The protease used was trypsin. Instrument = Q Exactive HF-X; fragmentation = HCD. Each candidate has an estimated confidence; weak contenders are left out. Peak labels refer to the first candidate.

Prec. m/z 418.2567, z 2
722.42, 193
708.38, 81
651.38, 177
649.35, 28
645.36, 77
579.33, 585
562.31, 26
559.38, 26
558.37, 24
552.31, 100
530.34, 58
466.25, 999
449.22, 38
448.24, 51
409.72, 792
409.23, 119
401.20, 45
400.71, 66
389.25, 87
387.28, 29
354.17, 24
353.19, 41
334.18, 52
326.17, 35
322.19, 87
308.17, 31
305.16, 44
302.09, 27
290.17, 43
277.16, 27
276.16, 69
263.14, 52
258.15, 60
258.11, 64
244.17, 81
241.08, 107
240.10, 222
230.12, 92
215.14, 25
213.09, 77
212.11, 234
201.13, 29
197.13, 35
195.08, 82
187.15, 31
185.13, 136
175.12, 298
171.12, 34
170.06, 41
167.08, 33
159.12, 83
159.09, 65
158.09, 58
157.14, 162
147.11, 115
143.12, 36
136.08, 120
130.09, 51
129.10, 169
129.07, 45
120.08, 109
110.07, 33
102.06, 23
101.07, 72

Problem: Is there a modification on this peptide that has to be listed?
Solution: None.

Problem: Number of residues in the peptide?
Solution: Number of residues: 7.

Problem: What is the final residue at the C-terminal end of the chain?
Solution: Lysine (K)

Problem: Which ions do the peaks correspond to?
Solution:
102.06: imm(E)
129.10: y1-H2O
130.09: y1-NH3
136.08: imm(Y)
147.11: y1
157.14: a2
185.13: b2
258.15: y2-H2O
276.16: y2
389.25: y3
552.31: y4
651.38: y5
722.42: y6

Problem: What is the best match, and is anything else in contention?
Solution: IAVYLEK, very high, 99%